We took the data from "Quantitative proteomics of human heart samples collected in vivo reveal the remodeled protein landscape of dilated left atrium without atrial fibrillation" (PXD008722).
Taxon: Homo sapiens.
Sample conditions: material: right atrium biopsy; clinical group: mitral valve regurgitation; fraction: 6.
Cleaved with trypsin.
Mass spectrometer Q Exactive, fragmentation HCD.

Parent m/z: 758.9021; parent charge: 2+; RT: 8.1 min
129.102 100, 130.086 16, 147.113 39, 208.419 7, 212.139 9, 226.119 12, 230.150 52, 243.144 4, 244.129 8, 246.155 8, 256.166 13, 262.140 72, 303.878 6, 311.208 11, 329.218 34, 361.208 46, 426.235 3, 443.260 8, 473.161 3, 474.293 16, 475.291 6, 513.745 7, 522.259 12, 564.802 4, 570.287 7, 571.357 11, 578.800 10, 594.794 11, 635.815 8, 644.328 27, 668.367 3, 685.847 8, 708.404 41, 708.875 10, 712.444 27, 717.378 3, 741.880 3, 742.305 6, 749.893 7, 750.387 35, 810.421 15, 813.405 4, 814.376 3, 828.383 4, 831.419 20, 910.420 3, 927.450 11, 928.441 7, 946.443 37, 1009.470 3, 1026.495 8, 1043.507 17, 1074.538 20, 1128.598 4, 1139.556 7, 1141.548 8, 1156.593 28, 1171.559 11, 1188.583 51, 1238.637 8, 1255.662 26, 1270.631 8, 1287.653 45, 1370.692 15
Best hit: TKVNKDNNEIVDK, confident
Mods: none; Molecular formula: C63H109N19O24; Calculated mass: 1515.7893 Da; Mass error: +0.2 ppm; Intensity explained: 81%; Bonds covered: 10 of 12; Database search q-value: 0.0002; From protein: Active breakpoint cluster region-related protein (ABR, Q12979); Protein's organism: Homo sapiens; Stretches of unproven order: T1-K2, N8-E9
Assigned peaks:
y1-H2O: 129.102
y1-NH3: 130.086
y1: 147.113
b2-H2O: 212.139
b2: 230.150
int. NK: 243.144
y2-H2O: 244.129
y2: 262.140
b3-H2O: 311.208
b3: 329.218
y3: 361.208
b4-NH3: 426.235
b4: 443.260
int. DNNE: 473.161
y4: 474.293
b9-NH3 2+: 513.745
b9 2+: 522.259
b10-NH3 2+: 570.287
b5: 571.357
b10 2+: 578.800
y10 2+: 594.794
y11-NH3 2+: 635.815
y11 2+: 644.328
b6-H2O: 668.367
b12 2+: 685.847
y6: 717.378
prec-H2O 2+: 749.893
prec-NH3 2+: 750.387
y7-H2O: 813.405
y7: 831.419
y8-H2O: 928.441
y8: 946.443
b9: 1043.507
y9: 1074.538
a10: 1128.598
b10-NH3: 1139.556
b10: 1156.593
y10-NH3: 1171.559
y10: 1188.583
b11-NH3: 1238.637
b11: 1255.662
y11-NH3: 1270.631
y11: 1287.653
b12: 1370.692